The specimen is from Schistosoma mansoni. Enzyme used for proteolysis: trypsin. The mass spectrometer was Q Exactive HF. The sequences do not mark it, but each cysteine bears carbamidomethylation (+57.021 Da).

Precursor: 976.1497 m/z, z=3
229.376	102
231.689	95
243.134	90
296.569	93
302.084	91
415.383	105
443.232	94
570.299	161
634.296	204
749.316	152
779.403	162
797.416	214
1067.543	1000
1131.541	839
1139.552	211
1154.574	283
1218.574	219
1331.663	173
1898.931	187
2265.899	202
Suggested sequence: SLAGPNSGLPNGSCVLAISPATLDTPM(ox)NR
Reliability: tentative
Neutral mass: 2925.427 Da
Assigned peaks: y5 at 634.296, y6 at 749.316, y10 at 1131.541, y11 at 1218.574, y12 at 1331.663, b9 at 797.416, y5-CH4SO at 570.299, y10-CH4SO at 1067.543, y11-CH4SO at 1154.574, b9-H2O at 779.403